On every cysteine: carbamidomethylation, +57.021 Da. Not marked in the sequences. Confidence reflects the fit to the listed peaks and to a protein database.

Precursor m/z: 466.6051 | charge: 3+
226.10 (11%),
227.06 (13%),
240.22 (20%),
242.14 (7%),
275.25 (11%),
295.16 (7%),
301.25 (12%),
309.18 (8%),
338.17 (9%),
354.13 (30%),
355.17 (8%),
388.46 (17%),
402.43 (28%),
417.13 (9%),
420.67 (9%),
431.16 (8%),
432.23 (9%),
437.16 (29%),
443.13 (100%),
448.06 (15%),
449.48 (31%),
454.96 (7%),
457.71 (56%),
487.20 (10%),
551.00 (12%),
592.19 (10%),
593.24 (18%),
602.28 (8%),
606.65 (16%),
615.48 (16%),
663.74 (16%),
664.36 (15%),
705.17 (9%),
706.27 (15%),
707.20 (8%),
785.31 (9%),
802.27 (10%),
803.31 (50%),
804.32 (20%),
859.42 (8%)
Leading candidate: APEKIEQDVIKK
Confidence: 0.99
Runners-up: nothing close
Elemental formula: C62H108N16O20
Monoisotopic mass: 1396.7926 Da
Intensity explained: 28%
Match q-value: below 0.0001
Protein match: Iron(3+)-hydroxamate-binding protein YxeB (yxeB, P54941)
Protein positions: 221-232
Observed mass: 1396.793 Da
Residues the ladder does not order: K4-I5, E6-Q7, D8-V9
Explained peaks: 275.25 = y2, 388.46 = y3, 602.28 = y5, 859.42 = y7, 551.00 = y9^2+, 615.48 = y10^2+, 664.36 = y11^2+, 443.13 = y11^3+, 487.20 = y4 or y8^2+

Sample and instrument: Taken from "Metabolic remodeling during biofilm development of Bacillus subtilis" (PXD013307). Source species: Bacillus subtilis subsp. subtilis NCIB 3610 = ATCC 6051 = DSM 10. Sample conditions: strain: NCIB 3610; material: pellicle biofilm cells; time: 28 h. Proteins were proteolysed with trypsin. The spectra were recorded with HCD fragmentation. Fragment m/z values are accurate only to about 0.5.